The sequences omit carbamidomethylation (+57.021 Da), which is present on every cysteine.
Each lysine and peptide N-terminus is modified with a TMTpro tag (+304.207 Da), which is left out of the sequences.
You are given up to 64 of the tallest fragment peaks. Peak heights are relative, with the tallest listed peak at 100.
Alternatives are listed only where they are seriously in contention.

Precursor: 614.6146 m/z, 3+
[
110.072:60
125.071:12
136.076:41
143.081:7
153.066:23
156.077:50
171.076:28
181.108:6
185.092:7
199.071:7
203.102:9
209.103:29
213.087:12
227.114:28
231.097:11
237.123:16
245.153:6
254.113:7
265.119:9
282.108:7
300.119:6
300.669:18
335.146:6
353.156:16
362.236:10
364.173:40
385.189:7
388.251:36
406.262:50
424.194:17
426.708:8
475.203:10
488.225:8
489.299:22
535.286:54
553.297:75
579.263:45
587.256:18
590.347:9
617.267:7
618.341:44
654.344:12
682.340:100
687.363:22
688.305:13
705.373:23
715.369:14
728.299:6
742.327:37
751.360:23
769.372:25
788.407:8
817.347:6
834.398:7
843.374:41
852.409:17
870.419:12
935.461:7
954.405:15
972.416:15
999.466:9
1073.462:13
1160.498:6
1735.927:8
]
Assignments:
156.077	y1 +H
227.114	y2 +A
364.173	y3 +H
579.263	y5 +SQ
742.327	y6 +Y
843.374	y7 +T
972.416	y8 +E
1073.462	y9 +T
1160.498	y10 +S
406.262	b1 +T
553.297	b2 +M(ox)
682.340	b3 +E
769.372	b4 +S
870.419	b5 +T
999.466	b6 +E
209.103	y2-H2O
475.203	y4-NH3
954.405	y8-H2O
489.299	b2-CH4SO
535.286	b2-H2O
618.341	b3-CH4SO
705.373	b4-CH4SO
751.360	b4-H2O
852.409	b5-H2O
935.461	b6-CH4SO
654.344	a3
203.102	internal-TE-CO
213.087	internal-TE-H2O
231.097	internal-TE
237.123	internal-TY-CO
265.119	internal-TY
335.146	internal-SQH-H2O
353.156	internal-SQH
424.194	internal-SQHA
110.072	imm. H
136.076	imm. Y
Proposed sequence: TM(ox)ESTETYSQHAH 0.99
Modified residues: oxidation on M2; Chemical formula: C70[13C]7H117N19[15N]2O29S; Theoretical neutral mass: 1840.8222 Da; Share of listed intensity explained: 76%; Backbone bonds with an ion: 11 of 12; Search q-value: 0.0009; Protein match: Sorbin and SH3 domain-containing protein 2 isoform X1 (SORBS2, A0A9F5MUI1); Species: Python bivittatus; Precursor neutral mass: 1840.822 Da; Order not fixed by the main ion series: S9-Q10

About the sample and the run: This one is from Python bivittatus. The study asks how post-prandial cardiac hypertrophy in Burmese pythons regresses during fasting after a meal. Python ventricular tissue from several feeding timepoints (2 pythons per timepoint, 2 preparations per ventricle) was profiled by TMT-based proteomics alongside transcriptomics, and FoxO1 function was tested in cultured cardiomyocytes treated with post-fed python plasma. Sample details: material: heart ventricle tissue; mixed: pooled feeding timepoints (TMT multiplex). Proteolysis: trypsin. Tandem mass spectra were obtained on Q Exactive HF-X. Fragments with a clear isotope pattern were recalculated as singly charged ions.